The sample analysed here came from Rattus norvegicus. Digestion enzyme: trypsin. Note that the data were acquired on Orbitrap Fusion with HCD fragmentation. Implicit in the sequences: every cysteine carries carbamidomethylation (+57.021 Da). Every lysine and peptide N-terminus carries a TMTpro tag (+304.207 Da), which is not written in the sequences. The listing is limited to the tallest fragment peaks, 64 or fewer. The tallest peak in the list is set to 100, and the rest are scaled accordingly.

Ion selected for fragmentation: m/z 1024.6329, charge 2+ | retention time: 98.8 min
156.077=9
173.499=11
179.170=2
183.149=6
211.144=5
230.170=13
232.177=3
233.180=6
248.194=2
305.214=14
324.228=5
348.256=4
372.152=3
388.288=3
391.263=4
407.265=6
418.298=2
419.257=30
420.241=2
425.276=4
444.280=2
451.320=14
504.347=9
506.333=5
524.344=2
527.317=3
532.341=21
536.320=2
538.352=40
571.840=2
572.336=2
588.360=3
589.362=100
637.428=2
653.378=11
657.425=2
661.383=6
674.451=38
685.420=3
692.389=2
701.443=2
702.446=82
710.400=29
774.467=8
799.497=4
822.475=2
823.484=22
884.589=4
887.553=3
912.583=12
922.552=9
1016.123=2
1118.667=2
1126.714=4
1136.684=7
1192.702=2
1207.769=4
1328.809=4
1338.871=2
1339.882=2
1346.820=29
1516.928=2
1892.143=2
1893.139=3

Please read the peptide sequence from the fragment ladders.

With m/z 1024.6329 and charge 2+, the precursor has a neutral mass of 2047.251 Da.

Here is the y series, read from the C-terminus and starting from water plus a proton (19.018):
y1 451.320: +432.302 = K(+304.21)
y2 538.352: +87.032 = S
y3 653.378: +115.026 = D
y4 710.400: +57.022 = G
y5 823.484: +113.084 = L/I
y6 922.552: +99.068 = V
y8 1136.684: +214.132 = tentatively L/I + T, order unknown
y10 1346.820: +210.136 = tentatively L/I + P, order unknown
y12 1516.928: +170.108 = tentatively A + V, or G + L/I, order unknown
Gap between the last y ion and the whole peptide (MH+): 531.33 = tentatively A + R, or L/I + N, or Q + V, after taking off the terminal +304.21, order unknown

The b series goes from the N-terminus, and its starting value is a proton (1.007):
b1 419.257: +418.250 = N with the terminal +304.21
b2 532.341: +113.084 = L/I
b3 589.362: +57.021 = G
b4 702.446: +113.084 = L/I
b5 799.497: +97.051 = P
b6 912.583: +113.086 = L/I
b8 1126.714: +214.131 = tentatively L/I + T, order unknown
b10 1338.871: +212.157 = tentatively L/I + V, order unknown

Sequence with mass gaps: NLGLPL(214.131 Da)VLGDSK. Read L as L or I.

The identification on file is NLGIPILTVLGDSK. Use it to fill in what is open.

- LT: calculated 214.132, observed 214.131
Whole peptide: calculated 2047.254 Da, measured 2047.251.

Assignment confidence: secure, 99%
Interpreted peaks: 183.149 = int. IP-CO | 211.144 = int. IP | 305.214 = intact tag | 324.228 = int. IPI | 391.263 = a1 | 419.257 = b1 | 425.276 = int. PILT | 451.320 = y1 | 504.347 = a2 | 524.344 = int. PILTV | 532.341 = b2 | 538.352 = y2 | 572.336 = b3-NH3 | 589.362 = b3 | 637.428 = int. PILTVL | 653.378 = y3 | 674.451 = a4 | 685.420 = b4-NH3 | 692.389 = y4-H2O | 702.446 = b4 | 710.400 = y4 | 799.497 = b5 | 823.484 = y5 | 884.589 = a6 | 912.583 = b6 | 922.552 = y6 | 1016.123 = p-NH3++ | 1118.667 = y8-H2O | 1126.714 = b8 | 1136.684 = y8 | 1207.769 = b9-H2O | 1328.809 = y10-H2O | 1338.871 = b10 | 1339.882 = b10 isotope | 1346.820 = y10 | 1516.928 = y12